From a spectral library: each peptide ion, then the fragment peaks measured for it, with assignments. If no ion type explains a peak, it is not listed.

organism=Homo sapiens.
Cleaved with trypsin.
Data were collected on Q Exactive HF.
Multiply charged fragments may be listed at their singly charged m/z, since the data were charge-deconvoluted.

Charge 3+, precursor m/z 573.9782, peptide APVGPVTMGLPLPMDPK
810.415(0.223) = b9;
797.416(0.186) = y7;
782.418(0.046) = a9;
622.352(0.121) = b7;
604.343(0.062) = b7-H2O;
587.286(0.586) = y5;
554.267(0.077) = PLPMD internal;
521.310(0.047) = b6;
457.214(0.051) = LPMD internal;
450.272(0.107) = PVGPV internal;
359.193(0.061) = y3;
344.127(0.873) = PMD internal;
298.177(0.053) = PVT internal;
280.163(0.045) = PVT-H2O internal;
254.149(0.086) = PVG internal;
244.165(1.000) = y2;
229.099(0.067) = PM internal;
226.155(0.224) = y2-H2O;
211.145(0.088) = LP internal;
201.124(0.041) = VT internal;
201.104(0.077) = PM-CO internal;
197.128(0.074) = PV internal;
183.149(0.290) = LP-CO internal;
173.128(0.045) = VT-CO internal;
169.133(0.104) = PV-CO internal;
169.097(0.048) = b2;
147.112(0.125) = y1
Estimated probability: 0.99

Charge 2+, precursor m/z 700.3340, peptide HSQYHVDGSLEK
1399.649(0.574) = precursor;
1262.614(0.338) = y11;
1175.551(0.192) = y10;
1106.495(0.163) = b10-H2O;
1047.509(0.430) = y9;
1011.425(0.504) = b9;
993.417(0.951) = b9-H2O;
884.442(0.414) = y8;
867.384(0.260) = b7;
752.339(0.239) = b6;
747.383(0.305) = y7;
653.280(0.389) = b5;
648.318(0.406) = y6;
627.281(0.206) = b11++;
533.293(0.781) = y5;
516.219(0.365) = b4;
498.205(0.132) = b4-H2O;
462.699(0.292) = b8++;
389.243(0.157) = y3;
376.676(0.165) = b6++;
353.158(0.245) = b3;
335.146(0.143) = b3-H2O;
276.155(0.426) = y2;
258.145(0.767) = y2-H2O;
237.133(0.152) = HV internal;
225.099(1.000) = b2;
216.098(0.185) = SQ internal;
197.103(0.209) = a2;
147.113(0.610) = y1
Estimated probability: 0.99